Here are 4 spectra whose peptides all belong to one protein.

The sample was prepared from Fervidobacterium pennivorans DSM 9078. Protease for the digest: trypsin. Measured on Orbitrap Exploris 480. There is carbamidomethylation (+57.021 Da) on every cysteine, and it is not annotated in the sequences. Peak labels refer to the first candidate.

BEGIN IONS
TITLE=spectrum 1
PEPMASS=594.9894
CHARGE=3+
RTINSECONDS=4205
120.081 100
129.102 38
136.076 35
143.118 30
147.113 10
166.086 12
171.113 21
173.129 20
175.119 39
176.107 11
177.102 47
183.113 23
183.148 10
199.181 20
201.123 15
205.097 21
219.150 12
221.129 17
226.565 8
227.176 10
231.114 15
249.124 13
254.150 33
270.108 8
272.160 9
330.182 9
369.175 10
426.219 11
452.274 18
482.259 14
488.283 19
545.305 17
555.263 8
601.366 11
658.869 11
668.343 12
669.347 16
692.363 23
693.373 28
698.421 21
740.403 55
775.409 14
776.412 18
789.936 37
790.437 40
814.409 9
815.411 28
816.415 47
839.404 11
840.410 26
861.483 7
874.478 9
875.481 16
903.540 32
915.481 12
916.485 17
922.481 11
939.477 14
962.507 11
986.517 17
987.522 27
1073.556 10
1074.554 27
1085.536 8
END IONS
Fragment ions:
175.119 y1 +R
488.283 y4 +AIE
601.366 y5 +L
698.421 y6 +P
861.483 y7 +Y
658.869 y11²⁺
789.936 y13²⁺ +VY
205.097 b2 +GF
922.481 b8
1085.536 b9 +Y
740.403 b13²⁺
776.412 b7-NH3
177.102 a2
120.081 Imm-F
136.076 Imm-Y
790.437 y13²⁺ M+1
Suggested sequence: GFVYVRAEYPLAIER (confidence 99%)

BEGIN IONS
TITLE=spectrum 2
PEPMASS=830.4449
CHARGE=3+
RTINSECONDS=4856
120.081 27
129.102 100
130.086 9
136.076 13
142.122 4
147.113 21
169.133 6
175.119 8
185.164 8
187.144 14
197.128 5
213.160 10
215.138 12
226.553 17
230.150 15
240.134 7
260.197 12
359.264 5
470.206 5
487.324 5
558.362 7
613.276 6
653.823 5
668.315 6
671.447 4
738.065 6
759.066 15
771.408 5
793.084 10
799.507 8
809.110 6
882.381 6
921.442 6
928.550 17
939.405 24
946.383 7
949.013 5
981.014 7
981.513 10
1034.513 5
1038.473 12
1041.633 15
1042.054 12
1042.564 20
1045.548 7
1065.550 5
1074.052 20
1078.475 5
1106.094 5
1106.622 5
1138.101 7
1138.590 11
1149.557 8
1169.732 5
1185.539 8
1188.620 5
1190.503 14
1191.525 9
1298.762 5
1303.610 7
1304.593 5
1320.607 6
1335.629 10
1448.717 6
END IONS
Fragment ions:
147.113 y1 +K
260.197 y2 +I
359.264 y3 +V
487.324 y4 +Q
558.362 y5 +A
671.447 y6 +L
799.507 y7 +Q
928.550 y8 +E
1041.633 y9 +L
1169.732 y10 +K
1298.762 y11 +E
981.014 y17²⁺
1045.548 y18²⁺ +E
1074.052 y19²⁺ +G
1138.101 y20²⁺ +K
759.066 y20³⁺
1188.620 y21²⁺ +T
215.138 b2 +IT
1078.475 b10
1320.607 b12 +IE
1448.717 b13 +K
129.102 y1-H2O
130.086 y1-NH3
1042.054 y19-CH4SO²⁺
1065.550 y19-NH3²⁺
1106.094 y20-CH4SO²⁺
197.128 b2-H2O
187.144 a2
809.110 precursor-CH4SO³⁺
981.513 y17²⁺ M+1
1042.564 y19-CH4SO²⁺ M+1
Suggested sequence: ITKGEGTM[Oxidation]EDIEKLEQLAQVIK (confidence 99%)

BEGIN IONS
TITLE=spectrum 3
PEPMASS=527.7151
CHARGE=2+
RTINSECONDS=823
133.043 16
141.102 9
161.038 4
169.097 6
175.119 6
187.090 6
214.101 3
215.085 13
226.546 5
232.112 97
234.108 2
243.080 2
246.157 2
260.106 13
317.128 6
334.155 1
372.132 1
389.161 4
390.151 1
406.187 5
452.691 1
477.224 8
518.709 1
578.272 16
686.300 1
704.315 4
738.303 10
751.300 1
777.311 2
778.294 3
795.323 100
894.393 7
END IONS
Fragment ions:
175.119 y1 +R
246.157 y2 +A
406.187 y3 +C
477.224 y4 +A
578.272 y5 +T
738.303 y6 +C
795.323 y7 +G
894.393 y8 +V
260.106 b2 +CV
317.128 b3 +G
389.161 y3-NH3
777.311 y7-H2O
778.294 y7-NH3
133.043 a1
232.112 a2
518.709 precursor-H2O²⁺
Suggested sequence: CVGCTACAR (confidence 99%)

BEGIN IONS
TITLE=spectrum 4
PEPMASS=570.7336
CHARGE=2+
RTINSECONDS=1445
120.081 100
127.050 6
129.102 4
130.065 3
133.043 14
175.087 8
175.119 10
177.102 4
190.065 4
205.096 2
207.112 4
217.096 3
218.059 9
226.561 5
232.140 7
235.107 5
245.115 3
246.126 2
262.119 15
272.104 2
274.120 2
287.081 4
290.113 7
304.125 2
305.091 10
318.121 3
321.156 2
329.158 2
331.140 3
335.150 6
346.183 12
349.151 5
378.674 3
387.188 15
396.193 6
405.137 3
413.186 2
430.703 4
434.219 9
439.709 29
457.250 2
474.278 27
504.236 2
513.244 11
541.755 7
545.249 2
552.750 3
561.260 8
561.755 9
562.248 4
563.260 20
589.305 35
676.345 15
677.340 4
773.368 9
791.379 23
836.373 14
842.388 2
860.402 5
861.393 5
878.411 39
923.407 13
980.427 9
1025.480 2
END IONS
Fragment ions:
175.119 y1 +R
335.150 y2 +C
434.219 y3 +V
563.260 y4 +E
676.345 y5 +I
836.373 y6 +C
923.407 y7 +S
980.427 y8 +G
218.059 b2 +CG
305.091 b3 +S
318.121 y2-NH3
545.249 y4-H2O
287.081 b3-H2O
133.043 a1
190.065 a2
Suggested sequence: CGSCIEVCR (confidence 99%)

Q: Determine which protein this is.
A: NADH:ubiquinone oxidoreductase, NADH-binding (51 kD) subunit (Ferpe_1118, H9UCH6).

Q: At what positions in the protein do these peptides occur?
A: GFVYVRAEYPLAIER (234-248), ITKGEGTMEDIEKLEQLAQVIK (477-498), CVGCTACAR (551-559), CGSCIEVCR (584-592).

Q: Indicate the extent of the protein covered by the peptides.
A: That is 55 of 609 residues, so 9%.